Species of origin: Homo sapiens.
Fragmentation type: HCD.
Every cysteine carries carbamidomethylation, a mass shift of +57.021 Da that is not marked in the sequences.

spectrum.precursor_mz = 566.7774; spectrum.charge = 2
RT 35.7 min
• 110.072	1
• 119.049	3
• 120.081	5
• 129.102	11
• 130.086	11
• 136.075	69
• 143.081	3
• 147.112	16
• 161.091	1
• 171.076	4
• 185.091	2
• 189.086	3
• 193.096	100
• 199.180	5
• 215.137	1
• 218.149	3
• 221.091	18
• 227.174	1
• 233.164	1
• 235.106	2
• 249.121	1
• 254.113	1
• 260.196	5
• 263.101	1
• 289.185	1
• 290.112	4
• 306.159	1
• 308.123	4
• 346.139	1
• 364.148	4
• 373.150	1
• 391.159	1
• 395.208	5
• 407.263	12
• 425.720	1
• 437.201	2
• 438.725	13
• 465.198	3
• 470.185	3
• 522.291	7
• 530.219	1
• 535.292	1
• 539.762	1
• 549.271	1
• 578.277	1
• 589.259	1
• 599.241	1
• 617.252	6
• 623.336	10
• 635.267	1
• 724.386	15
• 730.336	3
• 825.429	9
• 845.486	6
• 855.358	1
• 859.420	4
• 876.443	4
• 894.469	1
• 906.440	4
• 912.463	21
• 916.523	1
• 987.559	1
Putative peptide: GYSTTTDFIK
ID confidence: 99%
Modifications: none; Molecular formula: C51H77N11O18; Error: -4.0 ppm; Share of listed intensity explained: 79%; Residues whose order the peaks leave open: G1-Y2
Fragment assignments: 147.112 y1, 260.196 y2, 407.263 y3, 522.291 y4, 623.336 y5, 724.386 y6, 825.429 y7, 912.463 y8, 221.091 b2, 308.123 b3, 129.102 y1-H2O, 130.086 y1-NH3, 290.112 b3-H2O, 391.159 b4-H2O, 193.096 a2, 161.091 internal ST-CO, 171.076 internal ST-H2O, 189.086 internal ST, 235.106 internal DF-CO, 263.101 internal DF, 346.139 internal TDF-H2O, 364.148 internal TDF, 465.198 internal TTDF, 120.081 immonium F, 136.075 immonium Y